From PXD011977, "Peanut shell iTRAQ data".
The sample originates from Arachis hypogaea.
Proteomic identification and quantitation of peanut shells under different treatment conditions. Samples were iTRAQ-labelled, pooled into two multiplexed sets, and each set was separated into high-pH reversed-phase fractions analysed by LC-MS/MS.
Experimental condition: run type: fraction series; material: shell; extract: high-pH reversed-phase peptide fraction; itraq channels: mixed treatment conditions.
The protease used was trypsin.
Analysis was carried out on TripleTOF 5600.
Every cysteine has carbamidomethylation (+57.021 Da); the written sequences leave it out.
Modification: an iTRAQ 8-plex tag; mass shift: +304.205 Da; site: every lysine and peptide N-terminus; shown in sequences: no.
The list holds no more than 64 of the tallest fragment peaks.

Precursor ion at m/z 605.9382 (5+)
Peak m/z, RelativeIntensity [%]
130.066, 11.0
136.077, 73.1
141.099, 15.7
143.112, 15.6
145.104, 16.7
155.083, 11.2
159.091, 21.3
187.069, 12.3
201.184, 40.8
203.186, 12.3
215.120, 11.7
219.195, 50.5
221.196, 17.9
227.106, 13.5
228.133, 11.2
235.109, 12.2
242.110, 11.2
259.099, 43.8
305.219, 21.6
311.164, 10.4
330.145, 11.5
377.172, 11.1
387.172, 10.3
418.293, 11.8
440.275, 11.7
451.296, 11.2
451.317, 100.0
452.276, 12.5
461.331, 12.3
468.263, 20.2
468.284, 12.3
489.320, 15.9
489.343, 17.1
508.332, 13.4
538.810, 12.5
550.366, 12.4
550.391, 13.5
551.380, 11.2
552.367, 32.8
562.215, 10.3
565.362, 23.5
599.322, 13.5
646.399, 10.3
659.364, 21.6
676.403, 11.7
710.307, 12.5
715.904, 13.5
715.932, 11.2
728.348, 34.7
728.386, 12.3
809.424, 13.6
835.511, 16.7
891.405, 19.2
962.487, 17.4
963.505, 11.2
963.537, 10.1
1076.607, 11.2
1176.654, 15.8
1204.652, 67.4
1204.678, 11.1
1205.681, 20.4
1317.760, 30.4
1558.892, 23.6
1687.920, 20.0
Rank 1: MLREELQLLQEPGSYVGEVVK
Probability: 0.99
PTMs: only the fixed ones | Elemental formula: C121[13C]14H225N33[15N]2O40S | Theoretical neutral mass: 3024.6779 Da | Error: -7.7 ppm | Share of listed intensity explained: 27% | Backbone bonds with an ion: 10 of 20 | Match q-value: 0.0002 | Order taken from the database: M1-E5, P12-V16, G17-V19
Labelled peaks: 451.317 (y1), 136.077 (immonium Y), 1317.760 (b8), 1558.892 (b10), 1687.920 (b11), 835.511 (y5), 550.391 (y2), 538.810 (b6++), 715.932 (b9++), 1076.607 (b6), 1204.678 (b7), 963.537 (b5)